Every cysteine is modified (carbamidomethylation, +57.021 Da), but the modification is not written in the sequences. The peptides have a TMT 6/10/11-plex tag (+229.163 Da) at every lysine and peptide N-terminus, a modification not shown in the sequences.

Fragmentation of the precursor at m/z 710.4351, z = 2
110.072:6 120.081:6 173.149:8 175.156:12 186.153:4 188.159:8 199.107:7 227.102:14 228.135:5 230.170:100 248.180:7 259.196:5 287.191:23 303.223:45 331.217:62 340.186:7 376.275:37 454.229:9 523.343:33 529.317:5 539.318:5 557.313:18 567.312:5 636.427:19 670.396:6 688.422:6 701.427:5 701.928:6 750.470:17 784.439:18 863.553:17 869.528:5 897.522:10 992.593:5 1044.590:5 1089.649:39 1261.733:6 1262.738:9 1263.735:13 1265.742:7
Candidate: TPELNLFK
Est. probability: 0.99
Could also be: nothing close
Elemental formula: C61[13C]8H112N12[15N]2O17 | Monoisotopic mass: 1418.8539 Da | Share of listed intensity explained: 81% | Residues whose order the peaks leave open: none
Peak assignments:
110.072 6 unassigned
120.081 6 imm F
173.149 8 unassigned
175.156 12 unassigned
186.153 4 unassigned
188.159 8 unassigned
199.107 7 internal PE-CO
227.102 14 internal PE
228.135 5 internal LN
230.170 100 intact tag
248.180 7 unassigned
259.196 5 unassigned
287.191 23 unassigned
303.223 45 a1+
331.217 62 b1+
340.186 7 internal PEL
376.275 37 y1+
454.229 9 internal PELN
523.343 33 y2+
529.317 5 a3+
539.318 5 unassigned
557.313 18 b3+
567.312 5 internal PELNL
636.427 19 y3+
670.396 6 b4+
688.422 6 unassigned
701.427 5 prec-H2O++
701.928 6 prec-H2O++ M+1
750.470 17 y4+
784.439 18 b5+
863.553 17 y5+
869.528 5 a6+
897.522 10 b6+
992.593 5 y6+
1044.590 5 b7+
1089.649 39 y7+
1261.733 6 unassigned
1262.738 9 unassigned
1263.735 13 unassigned
1265.742 7 unassigned

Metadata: The protease here was trypsin.